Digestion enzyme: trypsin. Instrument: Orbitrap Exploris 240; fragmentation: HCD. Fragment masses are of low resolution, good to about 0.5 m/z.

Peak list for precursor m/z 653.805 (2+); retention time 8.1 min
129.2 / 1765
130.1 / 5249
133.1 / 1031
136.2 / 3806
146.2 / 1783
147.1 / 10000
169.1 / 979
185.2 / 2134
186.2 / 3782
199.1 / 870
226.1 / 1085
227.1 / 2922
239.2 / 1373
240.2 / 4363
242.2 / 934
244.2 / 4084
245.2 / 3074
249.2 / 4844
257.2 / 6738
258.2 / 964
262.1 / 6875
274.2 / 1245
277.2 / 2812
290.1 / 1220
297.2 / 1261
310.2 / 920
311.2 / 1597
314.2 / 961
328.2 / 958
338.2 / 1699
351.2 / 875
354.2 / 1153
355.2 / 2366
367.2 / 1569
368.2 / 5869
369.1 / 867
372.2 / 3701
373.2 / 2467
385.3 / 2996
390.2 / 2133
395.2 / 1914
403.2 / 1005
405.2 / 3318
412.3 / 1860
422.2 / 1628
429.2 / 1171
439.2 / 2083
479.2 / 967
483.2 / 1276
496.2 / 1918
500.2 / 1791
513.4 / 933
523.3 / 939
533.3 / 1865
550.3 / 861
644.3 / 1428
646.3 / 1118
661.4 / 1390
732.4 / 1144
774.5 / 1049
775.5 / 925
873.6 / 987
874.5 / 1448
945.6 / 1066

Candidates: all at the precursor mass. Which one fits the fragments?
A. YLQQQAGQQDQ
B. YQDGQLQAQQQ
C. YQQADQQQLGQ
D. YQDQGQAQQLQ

A fits best. Per candidate, the matched b and y ions number 10 for A, 2 for B, 1 for C and 1 for D.

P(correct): 0.99
Ion assignments: [(130.1, "y1-NH3"), (147.1, "y1"), (244.2, "y2-H2O"), (249.2, "a2"), (262.1, "y2"), (277.2, "b2"), (372.2, "y3-H2O"), (390.2, "y3"), (405.2, "b3"), (500.2, "y4-H2O"), (533.3, "b4"), (644.3, "b5-NH3"), (646.3, "y6"), (661.4, "b5"), (732.4, "b6"), (774.5, "y7")]